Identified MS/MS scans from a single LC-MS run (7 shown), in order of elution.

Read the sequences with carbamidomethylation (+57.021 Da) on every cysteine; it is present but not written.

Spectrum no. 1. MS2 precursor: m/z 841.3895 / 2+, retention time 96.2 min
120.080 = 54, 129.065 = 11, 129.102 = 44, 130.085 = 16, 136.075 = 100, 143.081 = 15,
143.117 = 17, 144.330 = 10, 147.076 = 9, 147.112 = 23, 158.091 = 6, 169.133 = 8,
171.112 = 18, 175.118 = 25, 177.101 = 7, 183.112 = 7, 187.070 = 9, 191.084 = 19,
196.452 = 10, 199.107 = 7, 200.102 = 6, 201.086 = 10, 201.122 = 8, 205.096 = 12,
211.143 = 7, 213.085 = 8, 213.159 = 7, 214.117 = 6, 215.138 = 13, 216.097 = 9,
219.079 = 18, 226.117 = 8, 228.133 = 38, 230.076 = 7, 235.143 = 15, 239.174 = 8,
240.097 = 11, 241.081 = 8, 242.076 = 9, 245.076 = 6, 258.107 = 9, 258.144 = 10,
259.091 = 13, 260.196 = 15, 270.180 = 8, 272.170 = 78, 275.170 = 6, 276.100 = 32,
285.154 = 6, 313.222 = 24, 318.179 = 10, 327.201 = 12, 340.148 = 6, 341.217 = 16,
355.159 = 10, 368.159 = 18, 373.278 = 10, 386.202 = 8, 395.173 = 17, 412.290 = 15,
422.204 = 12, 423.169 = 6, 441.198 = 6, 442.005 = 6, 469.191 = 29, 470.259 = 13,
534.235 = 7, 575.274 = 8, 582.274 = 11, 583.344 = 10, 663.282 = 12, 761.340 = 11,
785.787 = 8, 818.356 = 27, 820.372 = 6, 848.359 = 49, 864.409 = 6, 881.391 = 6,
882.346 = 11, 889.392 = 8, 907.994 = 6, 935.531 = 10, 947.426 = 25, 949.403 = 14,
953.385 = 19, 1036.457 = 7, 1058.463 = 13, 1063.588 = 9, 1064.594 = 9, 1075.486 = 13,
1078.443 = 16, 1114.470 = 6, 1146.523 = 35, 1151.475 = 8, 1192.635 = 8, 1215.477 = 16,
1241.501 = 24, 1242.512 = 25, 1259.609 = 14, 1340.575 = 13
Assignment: SMGFLAQVGQEEEEK (99%)
Residues whose order the peaks leave open: S1-M2, G9-Q10
Fragment annotation:
- Imm-F, 120.080
- y1-H2O, 129.102
- y1-NH3, 130.085
- y1, 147.112
- a2, 191.084
- b2, 219.079
- y2-H2O, 258.144
- b3, 276.100
- int. QVG, 285.154
- int. GFL, 318.179
- a4, 395.173
- b4, 423.169
- y4, 534.235
- y5, 663.282
- y7, 848.359
- y8, 947.426
- y9-NH3, 1058.463
- y9, 1075.486
- y10, 1146.523
- y11, 1259.609

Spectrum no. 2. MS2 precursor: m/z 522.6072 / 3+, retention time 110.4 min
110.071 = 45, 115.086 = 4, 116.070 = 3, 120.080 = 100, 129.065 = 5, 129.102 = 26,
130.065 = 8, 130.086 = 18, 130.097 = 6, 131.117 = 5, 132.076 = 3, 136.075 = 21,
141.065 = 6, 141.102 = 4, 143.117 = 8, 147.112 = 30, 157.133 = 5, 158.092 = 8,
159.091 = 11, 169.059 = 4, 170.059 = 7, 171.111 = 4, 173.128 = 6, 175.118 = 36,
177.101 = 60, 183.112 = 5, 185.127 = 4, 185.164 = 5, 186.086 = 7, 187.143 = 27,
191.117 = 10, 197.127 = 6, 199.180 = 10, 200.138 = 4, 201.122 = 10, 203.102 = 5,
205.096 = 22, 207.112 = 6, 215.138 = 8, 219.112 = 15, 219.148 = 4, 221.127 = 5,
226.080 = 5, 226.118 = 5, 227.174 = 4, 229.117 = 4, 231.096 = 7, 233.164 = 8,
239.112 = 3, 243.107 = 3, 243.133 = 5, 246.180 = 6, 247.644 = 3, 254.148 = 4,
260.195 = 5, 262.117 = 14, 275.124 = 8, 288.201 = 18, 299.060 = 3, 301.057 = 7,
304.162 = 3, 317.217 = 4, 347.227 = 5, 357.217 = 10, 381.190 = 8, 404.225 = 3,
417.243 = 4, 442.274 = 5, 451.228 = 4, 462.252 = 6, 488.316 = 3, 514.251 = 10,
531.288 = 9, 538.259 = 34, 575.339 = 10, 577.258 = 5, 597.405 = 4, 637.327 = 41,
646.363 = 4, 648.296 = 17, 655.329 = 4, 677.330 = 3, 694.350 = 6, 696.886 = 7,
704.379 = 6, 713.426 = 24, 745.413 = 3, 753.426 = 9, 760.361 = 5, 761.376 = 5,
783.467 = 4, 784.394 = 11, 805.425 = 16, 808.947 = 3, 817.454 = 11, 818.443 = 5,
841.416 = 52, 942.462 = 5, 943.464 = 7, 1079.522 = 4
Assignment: KAFDDAITELDSIK (99%)
Residues whose order the peaks leave open: K1-A2, F3-D5
Fragment annotation:
- Imm-F, 120.080
- y1-H2O, 129.102
- y1-NH3, 130.086
- y1, 147.112
- b2-NH3, 183.112
- b2, 200.138
- y2, 260.195
- y3, 347.227
- b7++, 381.190
- y4, 462.252
- y5, 575.339
- b5, 577.258
- b6, 648.296
- y6, 704.379
- b7, 761.376
- y7, 805.425
Likely also present: GFGFVSFER, 2+, precursor 523.26. Ions: y1 175.118, b2 205.096, b3 262.117, y2 304.162, y3 451.228, y4 538.259, y5 637.327, y6 784.394, y7 841.416

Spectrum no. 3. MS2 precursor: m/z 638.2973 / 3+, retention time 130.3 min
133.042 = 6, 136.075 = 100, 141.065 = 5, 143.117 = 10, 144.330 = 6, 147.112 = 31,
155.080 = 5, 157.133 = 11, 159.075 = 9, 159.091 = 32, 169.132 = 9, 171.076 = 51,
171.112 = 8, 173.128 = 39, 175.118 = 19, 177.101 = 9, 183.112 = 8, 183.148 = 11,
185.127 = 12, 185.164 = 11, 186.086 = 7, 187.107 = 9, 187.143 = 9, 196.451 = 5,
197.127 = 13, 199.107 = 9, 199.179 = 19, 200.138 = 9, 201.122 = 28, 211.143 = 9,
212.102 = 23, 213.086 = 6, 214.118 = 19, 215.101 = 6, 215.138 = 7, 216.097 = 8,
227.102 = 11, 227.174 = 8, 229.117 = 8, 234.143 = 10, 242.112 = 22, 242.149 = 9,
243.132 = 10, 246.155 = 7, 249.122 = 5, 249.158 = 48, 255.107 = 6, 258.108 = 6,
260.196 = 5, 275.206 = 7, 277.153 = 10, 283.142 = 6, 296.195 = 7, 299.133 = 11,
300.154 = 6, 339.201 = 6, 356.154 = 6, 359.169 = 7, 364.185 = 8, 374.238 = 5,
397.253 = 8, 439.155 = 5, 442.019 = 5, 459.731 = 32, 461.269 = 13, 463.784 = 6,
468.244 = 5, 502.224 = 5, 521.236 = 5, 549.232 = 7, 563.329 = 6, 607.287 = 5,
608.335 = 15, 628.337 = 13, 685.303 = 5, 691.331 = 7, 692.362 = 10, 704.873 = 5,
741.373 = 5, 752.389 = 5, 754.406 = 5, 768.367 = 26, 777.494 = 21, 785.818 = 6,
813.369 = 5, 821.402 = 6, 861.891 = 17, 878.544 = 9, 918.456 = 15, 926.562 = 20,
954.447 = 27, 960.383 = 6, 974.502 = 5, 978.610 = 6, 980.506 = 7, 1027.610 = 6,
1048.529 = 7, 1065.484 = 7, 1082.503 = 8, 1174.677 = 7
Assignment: (ac)-AGVAGGNDFQWCFSQVK (90%)
Residues whose order the peaks leave open: A1-G2, V3-F9, Q15-V16
Fragment annotation:
- Imm-C(cam), 133.042
- y1, 147.112
- Imm-W, 159.091
- b2, 171.076
- a3, 242.149
- y3, 374.238
- y4, 461.269
- y5, 608.335
- y6, 768.367
- y7, 954.447
- y8-NH3, 1065.484
- y8, 1082.503

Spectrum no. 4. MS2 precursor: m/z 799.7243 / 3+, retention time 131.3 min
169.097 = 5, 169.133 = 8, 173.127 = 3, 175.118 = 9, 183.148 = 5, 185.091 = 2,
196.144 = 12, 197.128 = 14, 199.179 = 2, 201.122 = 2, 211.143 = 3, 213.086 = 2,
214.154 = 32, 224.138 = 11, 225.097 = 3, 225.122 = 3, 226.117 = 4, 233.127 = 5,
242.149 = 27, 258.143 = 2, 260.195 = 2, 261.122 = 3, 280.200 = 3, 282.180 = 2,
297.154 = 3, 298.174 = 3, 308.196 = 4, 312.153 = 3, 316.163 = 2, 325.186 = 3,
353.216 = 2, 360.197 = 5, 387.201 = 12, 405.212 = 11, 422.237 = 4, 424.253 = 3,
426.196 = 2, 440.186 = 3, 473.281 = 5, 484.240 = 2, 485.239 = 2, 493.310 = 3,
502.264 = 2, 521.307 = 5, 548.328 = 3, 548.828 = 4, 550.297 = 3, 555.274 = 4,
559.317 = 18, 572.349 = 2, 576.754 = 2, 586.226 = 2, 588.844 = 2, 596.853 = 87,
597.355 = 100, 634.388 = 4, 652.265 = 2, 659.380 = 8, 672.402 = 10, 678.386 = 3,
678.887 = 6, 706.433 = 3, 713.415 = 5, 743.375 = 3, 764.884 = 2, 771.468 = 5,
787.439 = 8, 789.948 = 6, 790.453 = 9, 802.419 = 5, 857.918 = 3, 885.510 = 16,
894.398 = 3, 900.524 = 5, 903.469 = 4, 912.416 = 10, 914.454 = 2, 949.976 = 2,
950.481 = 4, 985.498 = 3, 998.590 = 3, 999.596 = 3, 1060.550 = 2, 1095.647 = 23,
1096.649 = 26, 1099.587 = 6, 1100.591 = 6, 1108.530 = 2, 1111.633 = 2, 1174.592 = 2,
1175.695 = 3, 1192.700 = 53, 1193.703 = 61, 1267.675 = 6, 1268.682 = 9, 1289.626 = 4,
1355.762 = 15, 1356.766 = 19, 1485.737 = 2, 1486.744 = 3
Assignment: SHTNPDFLPVDNCLQSVLGQR (90%)
Residues whose order the peaks leave open: S1-H2, T3-N4, P5-D6, F7-L8, P9-V10, G19-Q20
Fragment annotation:
- y1, 175.118
- b2, 225.097
- y3, 360.197
- b4, 440.186
- y4, 473.281
- y5, 572.349
- b6, 652.265
- y6, 659.380
- y13++, 743.375
- y7, 787.439
- b8-H2O, 894.398
- y8, 900.524
- b8, 912.416
- y9, 1060.550
- b10, 1108.530
- y10, 1174.592
- y11, 1289.626
- y13, 1485.737
- y13 iso1, 1486.744

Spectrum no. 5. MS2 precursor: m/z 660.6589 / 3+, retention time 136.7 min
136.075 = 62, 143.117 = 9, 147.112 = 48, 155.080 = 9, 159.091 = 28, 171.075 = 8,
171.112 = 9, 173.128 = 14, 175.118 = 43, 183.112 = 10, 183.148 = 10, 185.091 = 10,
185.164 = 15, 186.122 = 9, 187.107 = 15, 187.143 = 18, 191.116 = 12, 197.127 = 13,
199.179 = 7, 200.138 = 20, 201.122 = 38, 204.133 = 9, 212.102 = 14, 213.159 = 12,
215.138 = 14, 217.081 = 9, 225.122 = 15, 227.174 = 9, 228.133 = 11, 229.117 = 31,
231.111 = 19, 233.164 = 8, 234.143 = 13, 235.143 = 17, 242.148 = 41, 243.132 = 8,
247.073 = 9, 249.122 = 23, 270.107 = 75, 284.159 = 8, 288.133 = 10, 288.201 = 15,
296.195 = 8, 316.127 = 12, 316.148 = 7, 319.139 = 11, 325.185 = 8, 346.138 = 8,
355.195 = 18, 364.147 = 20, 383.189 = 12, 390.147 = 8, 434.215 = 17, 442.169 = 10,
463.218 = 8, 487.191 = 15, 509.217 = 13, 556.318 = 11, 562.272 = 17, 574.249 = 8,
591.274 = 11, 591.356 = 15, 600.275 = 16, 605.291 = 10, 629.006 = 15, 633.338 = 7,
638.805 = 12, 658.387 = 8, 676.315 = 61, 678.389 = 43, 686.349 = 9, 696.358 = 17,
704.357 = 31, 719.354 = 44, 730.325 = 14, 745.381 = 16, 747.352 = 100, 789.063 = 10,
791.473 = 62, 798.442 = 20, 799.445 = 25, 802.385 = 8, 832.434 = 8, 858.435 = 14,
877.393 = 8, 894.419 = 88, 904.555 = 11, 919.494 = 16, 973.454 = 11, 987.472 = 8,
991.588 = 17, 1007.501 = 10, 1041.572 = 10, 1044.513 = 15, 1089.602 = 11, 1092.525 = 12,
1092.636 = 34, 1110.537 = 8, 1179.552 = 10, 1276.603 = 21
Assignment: LQFTDVPGDIFANQCVR (99%)
Residues whose order the peaks leave open: L1-Q2, F3-D5, C15-V16
Fragment annotation:
- y1, 175.118
- b2-NH3, 225.122
- b2, 242.148
- int. PGD, 270.107
- int. TDV, 316.148
- int. FTD-H2O, 346.138
- int. FTD, 364.147
- int. PGDI, 383.189
- y3, 434.215
- int. FTDV, 463.218
- y4, 562.272
- b5, 605.291
- y11++, 638.805
- y5, 676.315
- b6-H2O, 686.349
- b6, 704.357
- y6-NH3, 730.325
- y6, 747.352
- b8, 858.435
- y7-NH3, 877.393
- y7, 894.419
- b9, 973.454
- y8, 1007.501
- y10, 1179.552
- y11, 1276.603

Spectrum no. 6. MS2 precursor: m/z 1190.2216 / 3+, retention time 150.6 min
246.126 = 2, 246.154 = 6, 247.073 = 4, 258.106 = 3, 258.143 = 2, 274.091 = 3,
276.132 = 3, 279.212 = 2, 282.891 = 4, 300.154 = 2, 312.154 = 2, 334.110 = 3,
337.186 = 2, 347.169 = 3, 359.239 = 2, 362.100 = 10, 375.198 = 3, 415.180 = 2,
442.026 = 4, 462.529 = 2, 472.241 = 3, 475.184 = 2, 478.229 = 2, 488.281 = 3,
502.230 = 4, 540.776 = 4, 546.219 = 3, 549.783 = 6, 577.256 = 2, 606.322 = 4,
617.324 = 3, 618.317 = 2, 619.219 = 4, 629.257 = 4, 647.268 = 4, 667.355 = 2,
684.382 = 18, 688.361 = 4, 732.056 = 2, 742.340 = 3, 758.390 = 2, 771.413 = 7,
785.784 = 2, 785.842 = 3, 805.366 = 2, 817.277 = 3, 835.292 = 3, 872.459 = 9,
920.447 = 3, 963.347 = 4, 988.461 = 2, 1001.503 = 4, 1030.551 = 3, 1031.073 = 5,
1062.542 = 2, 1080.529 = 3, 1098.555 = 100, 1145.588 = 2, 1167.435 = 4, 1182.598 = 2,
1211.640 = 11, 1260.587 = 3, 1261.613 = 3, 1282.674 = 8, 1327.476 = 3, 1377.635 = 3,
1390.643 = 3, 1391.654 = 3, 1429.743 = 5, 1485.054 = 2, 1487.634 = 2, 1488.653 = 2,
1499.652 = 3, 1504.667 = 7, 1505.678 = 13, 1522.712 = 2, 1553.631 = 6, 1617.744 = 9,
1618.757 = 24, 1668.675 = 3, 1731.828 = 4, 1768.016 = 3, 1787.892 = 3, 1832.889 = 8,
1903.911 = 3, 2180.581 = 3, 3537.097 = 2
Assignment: AETDSDSEQGFCLLDLTEQFALPETSPPMLAR (99%)
Residues whose order the peaks leave open: A1-D6, S7-E8, G10-F11, T17-Q19, P27-M29, A31-R32
Fragment annotation:
- y2, 246.154
- int. EQ, 258.106
- int. QF, 276.132
- int. QFA, 347.169
- y3, 359.239
- int. PETS, 415.180
- int. LTEQ, 472.241
- int. CLLD, 502.230
- y10-H2O++, 540.776
- y10++, 549.783
- y11++, 606.322
- b6, 619.219
- y6-NH3, 667.355
- y6, 684.382
- y7, 771.413
- b8-H2O, 817.277
- b8, 835.292
- y8, 872.459
- b9, 963.347
- y9, 1001.503
- y10, 1098.555
- b11, 1167.435
- y11, 1211.640
- y12, 1282.674
- b12, 1327.476
- y13, 1429.743
- b14, 1553.631
- b15, 1668.675
- y16, 1787.892

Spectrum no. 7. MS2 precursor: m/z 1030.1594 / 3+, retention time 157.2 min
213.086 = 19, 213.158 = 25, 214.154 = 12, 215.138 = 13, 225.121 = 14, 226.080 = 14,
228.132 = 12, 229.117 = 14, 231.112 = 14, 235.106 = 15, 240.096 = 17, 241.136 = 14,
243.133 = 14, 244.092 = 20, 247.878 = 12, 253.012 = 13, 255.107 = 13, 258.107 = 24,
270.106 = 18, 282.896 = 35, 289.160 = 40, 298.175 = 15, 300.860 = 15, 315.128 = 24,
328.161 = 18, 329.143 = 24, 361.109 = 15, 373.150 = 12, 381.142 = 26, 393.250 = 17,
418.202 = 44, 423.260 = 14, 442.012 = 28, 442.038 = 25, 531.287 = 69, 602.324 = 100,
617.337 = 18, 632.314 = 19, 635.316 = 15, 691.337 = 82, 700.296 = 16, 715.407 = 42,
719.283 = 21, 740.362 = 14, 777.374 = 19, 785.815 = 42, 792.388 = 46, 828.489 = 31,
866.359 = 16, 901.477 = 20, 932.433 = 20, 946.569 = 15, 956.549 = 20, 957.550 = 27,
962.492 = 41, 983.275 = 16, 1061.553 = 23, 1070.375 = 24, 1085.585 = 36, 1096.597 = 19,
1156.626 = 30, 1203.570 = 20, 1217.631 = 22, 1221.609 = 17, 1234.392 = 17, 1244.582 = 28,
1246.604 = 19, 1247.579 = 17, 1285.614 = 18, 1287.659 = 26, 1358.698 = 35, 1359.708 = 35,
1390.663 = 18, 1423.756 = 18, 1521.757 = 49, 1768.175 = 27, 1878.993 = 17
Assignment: MSTSKSNMSDLGQSLYAMAEQLIALENR (90%)
Residues whose order the peaks leave open: M1-L15, N27-R28
Fragment annotation:
- y2, 289.160
- int. AEQ, 329.143
- y3, 418.202
- y4, 531.287
- y5, 602.324
- y6, 715.407
- y7, 828.489
- y8, 956.549
- y9, 1085.585
- y10, 1156.626
- y11, 1287.659
- y12, 1358.698
- y12 iso1, 1359.708
- y13, 1521.757

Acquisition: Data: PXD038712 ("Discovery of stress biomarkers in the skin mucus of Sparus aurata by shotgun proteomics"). This sample is of Sparus aurata origin. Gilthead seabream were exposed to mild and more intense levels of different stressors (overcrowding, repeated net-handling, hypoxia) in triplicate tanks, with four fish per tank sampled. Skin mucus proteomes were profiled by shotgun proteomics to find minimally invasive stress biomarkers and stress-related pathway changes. Sample conditions: material: skin mucus; treatment: repeated net-handling. For digestion, trypsin was used. Mass spectrometer used: Q Exactive.